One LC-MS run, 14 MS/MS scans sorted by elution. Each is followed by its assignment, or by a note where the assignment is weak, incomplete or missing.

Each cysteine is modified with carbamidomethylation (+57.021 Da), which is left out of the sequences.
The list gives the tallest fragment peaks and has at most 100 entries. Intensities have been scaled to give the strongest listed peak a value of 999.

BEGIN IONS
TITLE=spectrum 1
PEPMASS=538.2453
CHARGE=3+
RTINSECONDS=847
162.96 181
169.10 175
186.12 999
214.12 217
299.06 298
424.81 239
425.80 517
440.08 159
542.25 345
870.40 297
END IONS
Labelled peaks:
m/z 542.25: y4
m/z 870.40: y7
m/z 214.12: b2
m/z 186.12: a2
Peptide: NVNTNAEDNVHEEK
Reliability: possible
Alternative assignments: -

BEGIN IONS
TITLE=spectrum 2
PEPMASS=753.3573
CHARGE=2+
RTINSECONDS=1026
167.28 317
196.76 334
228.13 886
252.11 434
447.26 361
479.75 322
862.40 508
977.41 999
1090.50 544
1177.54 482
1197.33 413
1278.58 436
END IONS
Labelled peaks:
m/z 447.26: y4
m/z 862.40: y8
m/z 977.41: y9
m/z 1090.50: y10
m/z 1177.54: y11
m/z 1278.58: y12
m/z 228.13: b2
Peptide: LNTSLDNDADKGDK
Reliability: probable
Alternative assignments: -

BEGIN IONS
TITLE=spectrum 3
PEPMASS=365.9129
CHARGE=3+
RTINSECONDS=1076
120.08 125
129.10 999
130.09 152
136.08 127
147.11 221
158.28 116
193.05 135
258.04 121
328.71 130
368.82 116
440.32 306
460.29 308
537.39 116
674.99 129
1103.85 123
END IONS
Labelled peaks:
m/z 147.11: y1
m/z 460.29: y4
m/z 328.71: y6 2+
m/z 440.32: b4
m/z 537.39: b5
m/z 129.10: y1-H2O
m/z 130.09: y1-NH3
Peptide: KVLVPVNAKK
Reliability: probable
Alternative assignments: -

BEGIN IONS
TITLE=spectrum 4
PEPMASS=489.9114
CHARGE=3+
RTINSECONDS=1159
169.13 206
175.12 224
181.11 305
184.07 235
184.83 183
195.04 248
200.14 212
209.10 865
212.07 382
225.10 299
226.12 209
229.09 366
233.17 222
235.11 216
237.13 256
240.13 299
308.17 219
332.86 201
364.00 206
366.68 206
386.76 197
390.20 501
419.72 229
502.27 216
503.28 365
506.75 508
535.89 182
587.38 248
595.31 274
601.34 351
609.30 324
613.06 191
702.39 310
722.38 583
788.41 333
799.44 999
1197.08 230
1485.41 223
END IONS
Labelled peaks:
m/z 390.20: y3
m/z 503.28: y4
m/z 788.41: y7
m/z 506.75: y9 2+
m/z 229.09: b2
m/z 212.07: b2-NH3
Peptide: NNNISHGDIINEK
Reliability: probable
Alternative assignments: -
Probably co-isolated: AHVSFKPTVAQQR (3+, m/z 490.27): y1 175.12, b2 209.10, b3 308.17, y4 502.27, y5 601.34, y6 702.39, y7 799.44

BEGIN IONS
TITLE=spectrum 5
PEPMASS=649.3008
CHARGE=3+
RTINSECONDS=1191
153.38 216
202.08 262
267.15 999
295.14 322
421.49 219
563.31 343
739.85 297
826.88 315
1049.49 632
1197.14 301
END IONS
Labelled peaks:
m/z 563.31: y5
m/z 1049.49: y9
m/z 295.14: b2
m/z 267.15: a2
m/z 202.08: int(SN)
Peptide: FFSSNSNIDQNESSNKK
Reliability: possible
Alternative assignments: -

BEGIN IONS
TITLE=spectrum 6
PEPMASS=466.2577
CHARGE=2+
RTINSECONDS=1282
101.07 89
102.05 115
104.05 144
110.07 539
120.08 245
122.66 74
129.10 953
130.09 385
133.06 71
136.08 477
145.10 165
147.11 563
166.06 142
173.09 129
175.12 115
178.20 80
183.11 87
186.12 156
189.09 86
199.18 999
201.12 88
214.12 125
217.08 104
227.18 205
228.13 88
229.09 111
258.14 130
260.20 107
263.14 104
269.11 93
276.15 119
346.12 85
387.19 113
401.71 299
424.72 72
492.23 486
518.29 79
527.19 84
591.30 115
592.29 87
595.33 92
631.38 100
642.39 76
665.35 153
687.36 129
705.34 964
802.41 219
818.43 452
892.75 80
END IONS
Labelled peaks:
m/z 147.11: y1
m/z 276.15: y2
m/z 492.23: y4
m/z 591.30: y5
m/z 705.34: y6
m/z 818.43: y7
m/z 227.18: b2
m/z 129.10: y1-H2O
m/z 130.09: y1-NH3
m/z 258.14: y2-H2O
m/z 387.19: y3-H2O
m/z 199.18: a2
m/z 186.12: int(NV-CO)
m/z 189.09: int(SE-CO)
m/z 214.12: int(NV)
m/z 217.08: int(SE)
m/z 228.13: int(LN)
m/z 346.12: int(SEE)
m/z 102.05: E immonium
Peptide: LLNVSEEK
Reliability: confident
Alternative assignments: -

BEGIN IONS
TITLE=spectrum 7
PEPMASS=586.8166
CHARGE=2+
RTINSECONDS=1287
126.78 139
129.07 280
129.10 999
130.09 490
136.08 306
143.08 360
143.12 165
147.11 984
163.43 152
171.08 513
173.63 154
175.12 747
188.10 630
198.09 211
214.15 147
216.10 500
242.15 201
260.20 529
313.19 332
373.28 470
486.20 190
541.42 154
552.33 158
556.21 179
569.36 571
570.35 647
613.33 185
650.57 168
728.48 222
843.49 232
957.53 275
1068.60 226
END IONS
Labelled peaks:
m/z 147.11: y1
m/z 260.20: y2
m/z 373.28: y3
m/z 843.49: y7
m/z 957.53: y8
m/z 216.10: b2
m/z 129.10: y1-H2O
m/z 130.09: y1-NH3
m/z 198.09: b2-H2O
m/z 188.10: a2
m/z 486.20: int(NDQQ)
Peptide: NTNDQQVILK
Reliability: confident
Alternative assignments: -

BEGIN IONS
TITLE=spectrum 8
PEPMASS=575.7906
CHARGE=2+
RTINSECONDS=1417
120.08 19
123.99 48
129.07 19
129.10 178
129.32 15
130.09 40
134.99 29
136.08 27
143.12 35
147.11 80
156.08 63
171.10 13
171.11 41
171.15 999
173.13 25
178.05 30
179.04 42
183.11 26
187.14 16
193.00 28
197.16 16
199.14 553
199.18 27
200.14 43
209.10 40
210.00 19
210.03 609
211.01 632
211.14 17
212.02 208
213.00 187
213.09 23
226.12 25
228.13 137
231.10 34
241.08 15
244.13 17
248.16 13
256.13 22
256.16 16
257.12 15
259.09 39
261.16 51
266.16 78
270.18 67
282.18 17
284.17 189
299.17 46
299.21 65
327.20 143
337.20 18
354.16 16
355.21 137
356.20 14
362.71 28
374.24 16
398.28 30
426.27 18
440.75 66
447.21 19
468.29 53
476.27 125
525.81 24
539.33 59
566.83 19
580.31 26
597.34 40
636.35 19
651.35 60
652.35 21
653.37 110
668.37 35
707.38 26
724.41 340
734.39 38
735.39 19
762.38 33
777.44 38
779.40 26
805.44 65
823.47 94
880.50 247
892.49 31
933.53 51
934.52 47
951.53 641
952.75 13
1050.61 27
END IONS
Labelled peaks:
m/z 147.11: y1
m/z 261.16: y2
m/z 374.24: y3
m/z 651.35: y5
m/z 779.40: y6
m/z 892.49: y7
m/z 259.09: b2
m/z 129.10: y1-H2O
m/z 130.09: y1-NH3
m/z 244.13: y2-NH3
m/z 762.38: y6-NH3
m/z 241.08: b2-H2O
m/z 354.16: b3-H2O
m/z 231.10: a2
m/z 136.08: Y immonium
Peptide: EEIQNYINK
Reliability: probable
Alternative assignments: -
Probably co-isolated: VVAGVANALAHK (2+, m/z 575.34): b2 199.14, b3 270.18, y2 284.17, b4 327.20, y3 355.21, b5 426.27, y4 468.29, y5 539.33, y6 653.37, y7 724.41, y9 880.50, y10 951.53, y11 1050.61

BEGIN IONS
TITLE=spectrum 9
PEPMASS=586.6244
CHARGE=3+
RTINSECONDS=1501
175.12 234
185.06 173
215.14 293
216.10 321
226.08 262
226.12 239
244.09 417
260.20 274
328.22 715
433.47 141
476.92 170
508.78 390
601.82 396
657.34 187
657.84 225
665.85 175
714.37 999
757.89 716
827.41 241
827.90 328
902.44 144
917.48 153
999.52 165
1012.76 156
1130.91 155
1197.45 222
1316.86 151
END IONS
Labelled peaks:
m/z 175.12: y1
m/z 917.48: y7
m/z 508.78: y8 2+
m/z 601.82: y9 2+
m/z 665.85: y10 2+
m/z 714.37: y11 2+
m/z 757.89: y12 2+
m/z 244.09: b2
m/z 999.52: y8-NH3
m/z 657.34: y10-NH3 2+
m/z 226.08: b2-H2O
m/z 216.10: a2
m/z 226.12: int(PQ)
m/z 657.84: y10-NH3 2+ isotope
Peptide: NESPQWVEETNIRR
Reliability: confident
Alternative assignments: -

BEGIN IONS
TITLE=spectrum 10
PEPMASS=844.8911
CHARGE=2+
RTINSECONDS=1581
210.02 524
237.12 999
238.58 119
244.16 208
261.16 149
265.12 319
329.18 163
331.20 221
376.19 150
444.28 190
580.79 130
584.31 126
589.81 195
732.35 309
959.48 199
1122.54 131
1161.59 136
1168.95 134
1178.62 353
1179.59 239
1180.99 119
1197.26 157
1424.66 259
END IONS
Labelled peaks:
m/z 261.16: y2
m/z 376.19: y3
m/z 732.35: y6
m/z 959.48: y8
m/z 1122.54: y9
m/z 1424.66: y12
m/z 265.12: b2
m/z 237.12: a2
Peptide: TYTSNYNINLEDNK
Reliability: probable
Alternative assignments: -

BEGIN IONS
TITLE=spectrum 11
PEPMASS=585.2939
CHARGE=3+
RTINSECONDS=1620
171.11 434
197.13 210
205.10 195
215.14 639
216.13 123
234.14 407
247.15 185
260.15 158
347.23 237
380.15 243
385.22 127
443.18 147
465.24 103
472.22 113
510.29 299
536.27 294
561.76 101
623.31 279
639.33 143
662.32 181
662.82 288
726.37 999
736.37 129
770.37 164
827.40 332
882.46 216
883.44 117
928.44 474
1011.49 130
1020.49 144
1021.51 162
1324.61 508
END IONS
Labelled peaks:
m/z 234.14: y2
m/z 347.23: y3
m/z 510.29: y4
m/z 639.33: y5
m/z 726.37: y6
m/z 882.46: y8
m/z 1011.49: y9
m/z 1324.61: y12
m/z 662.82: y12 2+
m/z 171.11: b2
m/z 216.13: y2-H2O
m/z 380.15: int(SEY)
m/z 443.18: int(PSEE)
Peptide: VAMKPSEEGVSEYLSK
Reliability: confident
Alternative assignments: -
Probably co-isolated: EITGFSPYEK (2+, m/z 585.79): y4 536.27, y5 623.31, y6 770.37, y7 827.40, y8 928.44

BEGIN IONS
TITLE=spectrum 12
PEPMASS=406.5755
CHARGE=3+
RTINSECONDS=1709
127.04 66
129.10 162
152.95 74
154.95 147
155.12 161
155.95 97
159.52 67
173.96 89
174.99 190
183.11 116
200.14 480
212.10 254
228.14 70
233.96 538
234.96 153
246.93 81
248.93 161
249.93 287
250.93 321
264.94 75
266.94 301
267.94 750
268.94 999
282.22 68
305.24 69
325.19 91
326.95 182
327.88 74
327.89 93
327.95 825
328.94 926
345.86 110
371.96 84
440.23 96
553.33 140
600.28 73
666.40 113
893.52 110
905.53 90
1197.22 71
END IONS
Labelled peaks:
m/z 440.23: y3
m/z 553.33: y4
m/z 666.40: y5
m/z 893.52: y7
m/z 228.14: b2
m/z 325.19: b3
m/z 200.14: a2
Peptide: NIPNIIIHQR
Reliability: probable
Alternative assignments: -

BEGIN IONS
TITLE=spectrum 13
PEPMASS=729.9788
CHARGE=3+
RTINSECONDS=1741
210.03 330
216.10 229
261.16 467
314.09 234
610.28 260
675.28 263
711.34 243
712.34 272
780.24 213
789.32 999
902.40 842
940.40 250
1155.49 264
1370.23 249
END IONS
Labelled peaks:
m/z 261.16: y2
m/z 610.28: y5
m/z 711.34: y6
m/z 940.40: y8
m/z 1155.49: y10
m/z 675.28: b6
m/z 789.32: b7
m/z 902.40: b8
m/z 216.10: int(NT)
Peptide: SSTDHFNIMNTNDTSFDNK
Reliability: probable
Alternative assignments: -

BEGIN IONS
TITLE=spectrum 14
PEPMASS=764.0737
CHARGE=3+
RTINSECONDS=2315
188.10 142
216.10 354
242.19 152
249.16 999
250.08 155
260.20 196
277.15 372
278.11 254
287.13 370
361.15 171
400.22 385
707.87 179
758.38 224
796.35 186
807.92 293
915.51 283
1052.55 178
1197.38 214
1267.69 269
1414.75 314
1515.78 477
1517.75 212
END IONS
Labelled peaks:
m/z 260.20: y2
m/z 915.51: y8
m/z 1052.55: y9
m/z 1414.75: y12
m/z 707.87: y12 2+
m/z 1515.78: y13
m/z 758.38: y13 2+
m/z 807.92: y14 2+
m/z 277.15: b2
m/z 242.19: y2-H2O
m/z 249.16: a2
m/z 188.10: int(NT-CO)
m/z 216.10: int(NT)
m/z 278.11: int(YN)
m/z 287.13: int(NTA)
m/z 400.22: int(NTAL)
Peptide: IYNTALVTFNTHEEALNVLK
Reliability: probable
Alternative assignments: -

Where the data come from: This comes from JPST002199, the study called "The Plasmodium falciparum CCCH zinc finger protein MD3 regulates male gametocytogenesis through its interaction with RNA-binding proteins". BioID proximity labelling in gametocytes, streptavidin enrichment of biotinylated proteins, then LC-MS/MS proteomics. The sample: organism: Plasmodium falciparum. Proteins were subjected to digestion with trypsin. The fragmentation method was HCD.